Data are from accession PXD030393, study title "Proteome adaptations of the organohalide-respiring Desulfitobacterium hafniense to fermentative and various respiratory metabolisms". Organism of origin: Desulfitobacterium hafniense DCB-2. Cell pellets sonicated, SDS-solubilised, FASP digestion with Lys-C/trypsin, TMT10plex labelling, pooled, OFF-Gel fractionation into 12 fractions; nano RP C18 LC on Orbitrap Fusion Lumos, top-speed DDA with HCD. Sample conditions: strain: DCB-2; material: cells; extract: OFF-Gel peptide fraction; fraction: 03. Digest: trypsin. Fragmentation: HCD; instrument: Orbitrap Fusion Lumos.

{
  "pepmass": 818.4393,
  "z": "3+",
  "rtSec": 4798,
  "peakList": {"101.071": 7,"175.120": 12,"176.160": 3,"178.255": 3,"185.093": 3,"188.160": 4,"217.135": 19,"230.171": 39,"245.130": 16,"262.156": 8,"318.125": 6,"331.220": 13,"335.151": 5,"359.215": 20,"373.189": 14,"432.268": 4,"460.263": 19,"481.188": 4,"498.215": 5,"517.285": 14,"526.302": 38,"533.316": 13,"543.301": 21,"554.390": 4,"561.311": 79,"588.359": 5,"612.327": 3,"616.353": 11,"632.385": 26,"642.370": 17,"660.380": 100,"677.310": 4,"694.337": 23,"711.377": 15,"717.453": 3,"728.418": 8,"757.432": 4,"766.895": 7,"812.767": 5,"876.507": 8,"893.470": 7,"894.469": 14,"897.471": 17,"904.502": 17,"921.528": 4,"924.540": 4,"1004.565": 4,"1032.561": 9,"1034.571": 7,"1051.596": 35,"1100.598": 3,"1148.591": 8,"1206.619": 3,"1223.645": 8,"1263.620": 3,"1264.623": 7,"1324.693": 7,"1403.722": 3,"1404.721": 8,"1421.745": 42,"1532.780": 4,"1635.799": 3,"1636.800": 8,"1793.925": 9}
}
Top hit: [TMT6plex]-ETTVPFQPTGDK[TMT6plex]PVYC[Carbamidomethyl]R
Posterior probability: 99%
Other possibilities: none
Mods: a TMT 6/10/11-plex tag on the N-terminus, a TMT 6/10/11-plex tag on K12 and carbamidomethylation on C16 | Error: +5.5 ppm | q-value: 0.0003 | Source protein: Uncharacterized protein (Dhaf_1141, B8FZX6) | Location: 74-90 | Precursor neutral mass: 2452.296 Da
Peak assignments: 101.071 = immonium Q; 175.120 = y1; 217.135 = int(PF-CO); 230.171 = whole tag; 245.130 = int(PF); 318.125 = y2-NH3; 331.220 = a1; 335.151 = y2; 359.215 = b1; 373.189 = int(PFQ); 432.268 = a2; 460.263 = b2; 481.188 = y3-NH3; 498.215 = y3; 526.302 = y6++; 533.316 = a3; 543.301 = b3-H2O; 554.390 = int(K[TMT6plex]PV); 561.311 = b3; 612.327 = y8++; 632.385 = a4; 642.370 = b4-H2O; 660.380 = b4; 677.310 = y5-NH3; 694.337 = y5; 711.377 = y10++; 717.453 = int(K[TMT6plex]PVY); 728.418 = int(PTGDK[TMT6plex]); 757.432 = b5; 766.895 = y11-NH3++; 812.767 = precursor-NH3+++; 876.507 = a6; 897.471 = y13++; 904.502 = b6; 1004.565 = a7; 1032.561 = b7; 1034.571 = y6-NH3; 1051.596 = y6; 1206.619 = y8-NH3; 1223.645 = y8; 1324.693 = y9; 1404.721 = y10-NH3; 1421.745 = y10; 1532.780 = y11-NH3; 1793.925 = y13